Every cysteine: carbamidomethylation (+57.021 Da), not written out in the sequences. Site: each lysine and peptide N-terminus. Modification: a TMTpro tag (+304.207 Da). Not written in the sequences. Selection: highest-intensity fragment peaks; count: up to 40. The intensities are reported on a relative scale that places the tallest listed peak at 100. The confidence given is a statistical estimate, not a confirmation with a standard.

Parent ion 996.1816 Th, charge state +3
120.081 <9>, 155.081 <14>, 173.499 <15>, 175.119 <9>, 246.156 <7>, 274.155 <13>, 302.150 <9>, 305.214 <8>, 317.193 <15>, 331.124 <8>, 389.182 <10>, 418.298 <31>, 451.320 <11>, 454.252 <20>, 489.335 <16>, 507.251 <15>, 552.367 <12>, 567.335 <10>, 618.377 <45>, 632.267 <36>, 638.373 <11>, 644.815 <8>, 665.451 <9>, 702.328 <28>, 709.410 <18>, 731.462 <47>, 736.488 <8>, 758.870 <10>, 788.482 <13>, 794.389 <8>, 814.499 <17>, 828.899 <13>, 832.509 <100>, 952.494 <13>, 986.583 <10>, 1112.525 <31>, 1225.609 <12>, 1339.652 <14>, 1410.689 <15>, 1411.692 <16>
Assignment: LAELTPGFSGADIANICNEAALHAAR (confidence 99%)
Modifications: only the fixed ones
Precursor mass error: -2.5 ppm
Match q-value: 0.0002
Organism: Rattus norvegicus
Observed mass: 2985.523 Da
Order taken from the database: P6-G7, F8-I13, N18-E19
Fragment annotation: imm(F) (120.081), int(PG) (155.081), y(1) (175.119), y(2) (246.156), int(PGF) (302.150), tag ion (305.214), y(3) (317.193), int(SGAD) (331.124), int(PGFS) (389.182), b(1) (418.298), y(4) (454.252), b(2) (489.335), y(5) (567.335), b(3) (618.377), y(6) (638.373), y(7) (709.410), b(4) (731.462), b(5)-H2O (814.499), b(5) (832.509), y(9) (952.494), b(7) (986.583), y(10) (1112.525), y(11) (1225.609), y(12) (1339.652), y(13) (1410.689), y(13) 13C (1411.692)

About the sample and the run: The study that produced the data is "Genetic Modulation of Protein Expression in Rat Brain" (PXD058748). The biological material was derived from Rattus norvegicus. Sample conditions: material: whole brain. Enzymatic digestion was performed using trypsin. The measurements used Orbitrap Fusion as the mass spectrometer and HCD for fragmentation.